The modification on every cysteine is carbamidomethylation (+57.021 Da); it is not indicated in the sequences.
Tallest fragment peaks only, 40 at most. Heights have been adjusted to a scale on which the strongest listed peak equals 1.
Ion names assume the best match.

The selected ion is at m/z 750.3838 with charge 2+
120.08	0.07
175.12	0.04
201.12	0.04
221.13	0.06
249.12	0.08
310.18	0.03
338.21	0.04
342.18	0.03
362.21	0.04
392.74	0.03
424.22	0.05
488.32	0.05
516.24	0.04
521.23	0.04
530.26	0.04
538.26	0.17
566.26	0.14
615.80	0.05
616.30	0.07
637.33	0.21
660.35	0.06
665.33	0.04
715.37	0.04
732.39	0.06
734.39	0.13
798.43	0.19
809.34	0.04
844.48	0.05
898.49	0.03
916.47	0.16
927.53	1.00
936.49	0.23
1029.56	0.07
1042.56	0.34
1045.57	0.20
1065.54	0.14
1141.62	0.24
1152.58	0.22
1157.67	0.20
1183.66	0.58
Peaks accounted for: 120.08 -> imm. F; 201.12 -> b2; 424.22 -> y3; 516.24 -> int. SEWL; 521.23 -> y4-NH3; 538.26 -> y4; 637.33 -> y5; 936.49 -> y7; 1065.54 -> y8; 1152.58 -> y9
Leading candidate: ISFSEWLVNNYK
Reliability: high
Chemical formula: C71H102N16O20; Calculated monoisotopic mass: 1498.7456 Da; Matched intensity: 23%; Bonds covered: 7 of 11; Neutral mass: 1498.753 Da; Order not shown by the fragments: I1-S2, W6-L7, N10-K12

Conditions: The study's record names Homo sapiens and Toxoplasma gondii RH. Sample details: strain: RH AP2XII-1 mAID / AP2XI-2 mAID; material: infected human foreskin fibroblast cells; genotype: AP2XII-1 and AP2XI-2 conditional double knockdown (auxin-inducible degron); treatment: indole-3-acetic acid (AP2 depletion); time: 48 h; medium: DMEM with 10% fetal bovine serum. Enzymatic digestion was performed using trypsin. Data were collected on Q Exactive HF.